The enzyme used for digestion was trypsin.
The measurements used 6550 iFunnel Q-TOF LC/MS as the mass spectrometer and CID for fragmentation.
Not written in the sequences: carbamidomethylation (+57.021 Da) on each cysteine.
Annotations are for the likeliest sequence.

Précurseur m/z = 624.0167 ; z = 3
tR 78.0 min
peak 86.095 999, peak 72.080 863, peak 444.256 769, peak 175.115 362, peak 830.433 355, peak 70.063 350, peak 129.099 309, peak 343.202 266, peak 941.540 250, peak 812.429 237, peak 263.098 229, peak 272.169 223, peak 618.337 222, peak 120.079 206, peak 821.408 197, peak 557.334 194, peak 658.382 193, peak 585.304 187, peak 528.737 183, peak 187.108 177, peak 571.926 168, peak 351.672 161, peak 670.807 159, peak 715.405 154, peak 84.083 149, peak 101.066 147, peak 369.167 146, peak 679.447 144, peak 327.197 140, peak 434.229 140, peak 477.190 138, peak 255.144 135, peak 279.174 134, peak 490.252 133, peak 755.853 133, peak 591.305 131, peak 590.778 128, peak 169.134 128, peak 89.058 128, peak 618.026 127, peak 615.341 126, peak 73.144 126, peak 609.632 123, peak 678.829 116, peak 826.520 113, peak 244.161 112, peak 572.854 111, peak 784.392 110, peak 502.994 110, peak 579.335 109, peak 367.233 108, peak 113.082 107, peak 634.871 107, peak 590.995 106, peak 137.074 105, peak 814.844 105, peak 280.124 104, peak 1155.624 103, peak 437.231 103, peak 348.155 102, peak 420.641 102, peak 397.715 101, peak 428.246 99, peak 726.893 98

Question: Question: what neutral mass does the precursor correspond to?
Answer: Using (m/z − 1.00728) × 3, the mass is 1869.028 Da.

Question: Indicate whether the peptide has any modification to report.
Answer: None.

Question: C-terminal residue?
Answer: Arginine, symbol R.

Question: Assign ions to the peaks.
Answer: 175.115 y1, 272.169 y2, 343.202 y3, 444.256 y4, 557.334 y5, 279.174 y5^2, 658.382 y6, 715.405 y7, 830.433 y8, 679.447 b7, 826.520 b8, 941.540 b9, 1155.624 b11, 255.144 y2-NH3, 812.429 y8-H2O, 618.026 precursor-H2O^3, 618.337 precursor-NH3^3, 367.233 internal PGVI, 70.063 immonium P, 72.080 immonium V, 86.095 immonium L/I, 120.079 immonium F

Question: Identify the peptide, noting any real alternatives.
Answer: KPGVIALFDVDGTLTAPR - 99%

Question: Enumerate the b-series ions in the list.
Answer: b7, b8, b9 and b11.